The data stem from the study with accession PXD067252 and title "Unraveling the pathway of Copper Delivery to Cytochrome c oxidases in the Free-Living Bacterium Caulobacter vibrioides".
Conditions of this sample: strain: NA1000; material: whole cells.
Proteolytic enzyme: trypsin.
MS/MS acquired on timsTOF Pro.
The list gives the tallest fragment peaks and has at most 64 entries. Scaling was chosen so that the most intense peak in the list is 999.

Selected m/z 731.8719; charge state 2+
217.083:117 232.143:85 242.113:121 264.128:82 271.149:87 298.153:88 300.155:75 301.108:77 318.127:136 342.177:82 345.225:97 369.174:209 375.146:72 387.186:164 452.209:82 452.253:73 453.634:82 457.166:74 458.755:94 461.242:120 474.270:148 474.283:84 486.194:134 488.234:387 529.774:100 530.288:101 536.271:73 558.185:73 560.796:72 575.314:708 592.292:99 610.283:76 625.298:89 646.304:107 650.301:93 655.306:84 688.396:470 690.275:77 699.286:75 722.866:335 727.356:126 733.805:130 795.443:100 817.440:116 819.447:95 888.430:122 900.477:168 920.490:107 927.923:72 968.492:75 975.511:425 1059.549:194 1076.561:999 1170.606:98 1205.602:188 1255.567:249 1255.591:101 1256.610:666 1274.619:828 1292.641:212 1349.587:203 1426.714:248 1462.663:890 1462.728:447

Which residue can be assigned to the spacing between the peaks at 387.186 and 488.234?
It works out to 101.048, which fits threonine (T) (residue mass 101.048).

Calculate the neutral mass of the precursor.
(m/z − 1.00728) × 2 = 1461.729 Da.

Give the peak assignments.
int. SE = 217.083; y2 = 232.143; int. ELG = 300.155; int. SET = 318.127; y3 = 345.225; b4-H2O = 369.174; b4 = 387.186; y4 = 474.270; b5 = 488.234; y10-H2O++ = 529.774; y5 = 575.314; b7 = 646.304; y6 = 688.396; p-H2O++ = 722.866; y7 = 817.440; b9 = 888.430; y8-H2O = 900.477; y9 = 975.511; y10 = 1076.561; y11 = 1205.602; y12-H2O = 1274.619; y12 = 1292.641

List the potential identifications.
GLSETGTEITELGR (confidence 99%)

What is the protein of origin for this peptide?
Phosphohydrolase, Icc family (CCNA_01216, A0A0H3C7L2), residues 279 to 292.

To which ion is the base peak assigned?
Identity of m/z 1076.561: y10 - the last 10 residues (TGTEITELGR), charge 1+.